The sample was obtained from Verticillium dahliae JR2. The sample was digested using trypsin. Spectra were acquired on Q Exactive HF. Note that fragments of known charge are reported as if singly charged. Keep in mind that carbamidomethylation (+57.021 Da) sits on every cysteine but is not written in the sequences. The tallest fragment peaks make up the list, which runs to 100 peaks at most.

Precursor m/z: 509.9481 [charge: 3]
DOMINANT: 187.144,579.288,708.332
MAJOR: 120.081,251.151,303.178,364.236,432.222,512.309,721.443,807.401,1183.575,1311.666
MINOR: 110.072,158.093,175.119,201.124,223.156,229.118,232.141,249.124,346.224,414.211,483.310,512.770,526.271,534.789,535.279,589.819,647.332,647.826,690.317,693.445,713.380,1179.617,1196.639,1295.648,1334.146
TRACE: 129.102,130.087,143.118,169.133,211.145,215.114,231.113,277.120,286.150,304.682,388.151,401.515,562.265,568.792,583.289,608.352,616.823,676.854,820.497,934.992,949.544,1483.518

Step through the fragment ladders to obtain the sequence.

Taking the precursor at m/z 509.9481 with its charge of 3+, we get a neutral mass of 1526.822 Da.

Take water plus a proton (19.018) as the start and read the y series from the C-terminus:
y1 175.119: +156.101 = R
y2 232.141: +57.022 = G
y3 303.178: +71.037 = A
y4 432.222: +129.044 = E
y5 579.288: +147.066 = F
y6 708.332: +129.044 = E
y7 807.401: +99.069 = V
Gap from the last y ion to MH+: 720.43 = a stretch of undetermined residues

b ladder from the N-terminus, baseline proton = 1.007:
b2 251.151: +250.144 = tentatively H + L/I, order unknown
b3 364.236: +113.085 = L/I
b5 608.352: +244.116 = tentatively F + P, or L/I + M, order unknown
b6 721.443: +113.091 = L/I
b8 949.544: +228.101 = tentatively D + L/I, or E + V, or M + P, or N + N, order unknown

Together the steps give [gap 250.144]L[gap 244.116]LVEFEAGR, with each open stretch written as its mass. Leu and Ile weigh the same, so both are written L.

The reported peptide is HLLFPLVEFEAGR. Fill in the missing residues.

- HL: calculated 250.143, observed 250.144
- FP: calculated 244.121, observed 244.116
The whole peptide comes to 1526.825 Da, against 1526.822 measured.

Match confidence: 0.99
Identified fragments: 175.119 y(1) | 232.141 y(2) | 303.178 y(3) | 432.222 y(4) | 579.288 y(5) | 708.332 y(6) | 807.401 y(7) | 251.151 b(2) | 364.236 b(3) | 608.352 b(5) | 304.682 b(5)^2 | 721.443 b(6) | 949.544 b(8) | 158.093 y(1)-17 | 215.114 y(2)-17 | 286.150 y(3)-17 | 414.211 y(4)-18 | 562.265 y(5)-17 | 690.317 y(6)-18 | 346.224 b(3)-18 | 223.156 a(2) | 693.445 a(6) | 201.124 VE-28 internal | 211.145 PL internal | 229.118 VE internal | 249.124 EF-28 internal | 277.120 EF internal | 110.072 Imm-H | 120.081 Imm-F